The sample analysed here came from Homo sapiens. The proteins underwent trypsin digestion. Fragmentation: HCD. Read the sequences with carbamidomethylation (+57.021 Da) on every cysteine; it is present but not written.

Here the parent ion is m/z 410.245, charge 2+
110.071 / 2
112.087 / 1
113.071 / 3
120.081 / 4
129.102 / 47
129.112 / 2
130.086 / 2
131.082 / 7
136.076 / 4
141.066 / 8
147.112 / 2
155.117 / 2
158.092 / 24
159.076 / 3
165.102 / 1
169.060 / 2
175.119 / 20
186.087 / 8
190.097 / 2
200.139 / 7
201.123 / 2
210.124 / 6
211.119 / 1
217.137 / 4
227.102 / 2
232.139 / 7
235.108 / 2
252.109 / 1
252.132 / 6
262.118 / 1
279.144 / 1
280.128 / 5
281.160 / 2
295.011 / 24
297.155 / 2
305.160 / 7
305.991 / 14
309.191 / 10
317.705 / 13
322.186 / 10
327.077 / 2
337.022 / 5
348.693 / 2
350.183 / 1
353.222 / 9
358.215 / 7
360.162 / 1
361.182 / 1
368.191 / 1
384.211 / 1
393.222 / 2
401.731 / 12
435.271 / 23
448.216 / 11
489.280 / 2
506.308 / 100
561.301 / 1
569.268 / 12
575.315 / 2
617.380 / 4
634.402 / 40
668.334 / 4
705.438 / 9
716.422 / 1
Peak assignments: {"immonium R-NH3": 112.087, "immonium F": 120.081, "immonium R": 129.112, "a2": 158.092, "b2-NH3": 169.060, "y1": 175.119, "b2": 186.087, "internal-AK": 200.139, "b3-NH3": 297.155, "y2-NH3": 305.160, "y5-NH3++": 309.191, "y5++": 317.705, "y2": 322.186, "y6++": 353.222, "b4-NH3": 368.191, "parent-NH3++": 401.731, "y3": 435.271, "y4-NH3": 489.280, "y4": 506.308, "y5-NH3": 617.380, "y5": 634.402, "y6": 705.438}
Match: NAKALFR
Estimated confidence: secure, 99%
Alternatives: none in contention
Formula: C37H62N12O9 | Intensity explained: 59% | Bonds covered: 6 of 6 | Precursor neutral mass: 818.475 Da | Order taken from the database: none